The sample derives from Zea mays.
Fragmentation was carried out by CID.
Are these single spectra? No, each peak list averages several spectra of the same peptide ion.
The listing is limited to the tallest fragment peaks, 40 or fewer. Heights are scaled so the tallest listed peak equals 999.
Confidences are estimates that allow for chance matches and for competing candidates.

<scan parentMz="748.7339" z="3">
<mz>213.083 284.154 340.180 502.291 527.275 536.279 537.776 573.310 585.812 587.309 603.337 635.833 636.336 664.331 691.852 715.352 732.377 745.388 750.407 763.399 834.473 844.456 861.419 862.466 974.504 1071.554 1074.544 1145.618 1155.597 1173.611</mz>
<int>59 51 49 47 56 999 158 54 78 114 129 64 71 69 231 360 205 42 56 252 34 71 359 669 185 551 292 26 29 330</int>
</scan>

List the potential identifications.
EAGVHGLVVPDVPLEETDVLR
ID confidence: 0.99
Could also be: none

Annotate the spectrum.
y9++ at 536.279, b9+ at 862.466, y9+ at 1071.554, y6-NH3+ at 715.352, y7+ at 861.419, b12+ at 1173.611, b11+ at 1074.544, b8+ at 763.399, y12++ at 691.852, y6+ at 732.377, y8+ at 974.504, b11++ at 537.776, y5+ at 603.337, b12++ at 587.309, y10++ at 585.812, a7+ at 636.336, b9-H2O+ at 844.456, b7+ at 664.331, b13++ at 635.833, PD internal at 213.083, y9-H2O++ at 527.275, PLE internal at 340.180, y4+ at 502.291, b8-H2O+ at 745.388, a9+ at 834.473, b12-H2O+ at 1155.597, a12+ at 1145.618

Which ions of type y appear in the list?
y4, y5, y6, y7, y8, y9, y10 and y12.

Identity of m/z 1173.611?
m/z 1173.611 is identified as b12+, representing the first 12 residues (EAGVHGLVVPDV), charge 1+.

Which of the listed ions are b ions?
b7, b8, b9, b11, b12 and b13.